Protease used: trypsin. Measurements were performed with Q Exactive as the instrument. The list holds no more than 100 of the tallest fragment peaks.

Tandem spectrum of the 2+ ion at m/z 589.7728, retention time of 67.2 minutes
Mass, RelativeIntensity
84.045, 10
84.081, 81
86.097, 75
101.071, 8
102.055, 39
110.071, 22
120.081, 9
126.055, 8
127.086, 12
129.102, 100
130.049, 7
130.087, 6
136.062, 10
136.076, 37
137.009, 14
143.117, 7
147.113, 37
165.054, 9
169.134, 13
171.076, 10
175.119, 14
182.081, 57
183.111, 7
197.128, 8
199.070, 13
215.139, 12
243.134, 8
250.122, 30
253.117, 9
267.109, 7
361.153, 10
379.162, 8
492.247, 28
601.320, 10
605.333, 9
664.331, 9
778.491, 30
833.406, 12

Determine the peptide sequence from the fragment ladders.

Precursor: m/z 589.7728; charge: 2+; neutral mass: 1177.531 Da.

y ladder as read from the C-terminus, with water plus a proton (19.018) as the base:
y1 147.113: +128.095 = K
y2 250.122: +103.009 = C
y3 379.162: +129.040 = E
y4 492.247: +113.085 = L/I
y5 605.333: +113.086 = L/I
y7 833.406: +228.073 = a gap consistent with N + N
Intact peptide (MH+) less the final y ion: 345.13 = a gap, left open

These singly charged ions give only part of the sequence: [gap 345.13][gap 228.073]LLECK. L = Leu or Ile.

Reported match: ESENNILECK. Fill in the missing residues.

ESE weighs 345.117, for the gap of 345.13.
NN weighs 228.086, for the gap of 228.073.
Its calculated mass is 1177.529 Da, and the precursor gives 1177.531.

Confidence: 99%
Peak identities:
mz,ion
84.05,imm. E-H2O
84.08,imm. K-NH3
86.10,imm. L/I
102.06,a1+
129.10,y1-H2O+
130.09,y1-NH3+
147.11,y1+
199.07,b2-H2O+
250.12,y2+
361.15,y3-H2O+
379.16,y3+
492.25,y4+
605.33,y5+
833.41,y7+